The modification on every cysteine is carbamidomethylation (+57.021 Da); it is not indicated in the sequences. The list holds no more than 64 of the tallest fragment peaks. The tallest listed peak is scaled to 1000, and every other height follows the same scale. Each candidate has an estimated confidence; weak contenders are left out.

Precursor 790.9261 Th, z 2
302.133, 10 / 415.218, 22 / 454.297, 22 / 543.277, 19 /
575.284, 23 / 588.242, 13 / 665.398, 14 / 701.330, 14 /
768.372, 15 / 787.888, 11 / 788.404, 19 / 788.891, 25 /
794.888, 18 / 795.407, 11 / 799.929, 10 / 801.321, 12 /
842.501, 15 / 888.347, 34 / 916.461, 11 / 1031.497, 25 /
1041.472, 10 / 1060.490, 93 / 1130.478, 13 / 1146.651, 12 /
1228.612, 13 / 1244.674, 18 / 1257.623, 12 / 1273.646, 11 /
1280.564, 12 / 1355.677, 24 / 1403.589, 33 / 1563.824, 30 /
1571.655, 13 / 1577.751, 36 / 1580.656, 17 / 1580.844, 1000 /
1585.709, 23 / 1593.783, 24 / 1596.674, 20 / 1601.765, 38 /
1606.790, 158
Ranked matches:
1. KMDAAGTLQPNPPLK, 60%
Measured neutral mass: 1579.838 Da
Interpreted peaks: 454.297 y4 | 665.398 y6 | 788.404 b8 | 916.461 b9 | 1580.844 precursor

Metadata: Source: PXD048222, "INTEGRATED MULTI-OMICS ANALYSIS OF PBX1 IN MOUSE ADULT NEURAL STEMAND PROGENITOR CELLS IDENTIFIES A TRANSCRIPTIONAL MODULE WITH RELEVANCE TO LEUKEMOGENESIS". The material is from Mus musculus. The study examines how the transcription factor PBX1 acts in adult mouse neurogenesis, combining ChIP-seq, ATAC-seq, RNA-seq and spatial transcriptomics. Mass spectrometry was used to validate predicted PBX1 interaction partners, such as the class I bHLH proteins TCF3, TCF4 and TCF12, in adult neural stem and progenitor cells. Enzymatic digestion was performed using trypsin. For these measurements the instrument was timsTOF Pro 2. The peak lists were processed by MaxQuant, which moves fragments of known charge to their 1+ m/z.